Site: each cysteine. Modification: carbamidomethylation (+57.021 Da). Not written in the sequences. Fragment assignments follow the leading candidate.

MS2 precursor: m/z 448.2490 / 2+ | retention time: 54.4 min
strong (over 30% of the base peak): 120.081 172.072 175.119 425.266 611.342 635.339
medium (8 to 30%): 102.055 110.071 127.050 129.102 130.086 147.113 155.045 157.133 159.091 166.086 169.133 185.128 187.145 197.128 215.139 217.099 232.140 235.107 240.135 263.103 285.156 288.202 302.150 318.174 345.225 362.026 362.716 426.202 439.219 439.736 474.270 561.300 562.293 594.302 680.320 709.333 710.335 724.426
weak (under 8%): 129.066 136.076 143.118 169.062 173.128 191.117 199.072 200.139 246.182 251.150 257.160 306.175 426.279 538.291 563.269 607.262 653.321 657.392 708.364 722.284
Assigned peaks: 175.119 y1, 288.202 y2, 425.266 y3, 611.342 y4, 306.175 y4^2+, 724.426 y5, 362.716 y5^2+, 172.072 b2, 285.156 b3, 155.045 b2-17, 257.160 a3, 439.736 p-17^2+, 110.071 imm. H, 159.091 imm. W
Candidates, best first:
1) GNLWHLR - 0.99
Modifications: none
Monoisotopic mass: 894.4824 Da
Share of listed intensity explained: 37%
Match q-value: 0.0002
Neutral mass: 894.483 Da
Order not shown by the fragments: G1-N2

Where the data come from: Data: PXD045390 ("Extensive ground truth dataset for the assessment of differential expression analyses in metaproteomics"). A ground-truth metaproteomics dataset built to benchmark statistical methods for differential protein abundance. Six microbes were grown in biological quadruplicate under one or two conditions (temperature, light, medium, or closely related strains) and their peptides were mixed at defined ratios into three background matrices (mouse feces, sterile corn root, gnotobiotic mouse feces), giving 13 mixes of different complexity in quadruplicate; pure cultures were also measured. Enzymatic digestion was performed using trypsin. Tandem mass spectra were obtained on Orbitrap Exploris 480 by means of HCD fragmentation.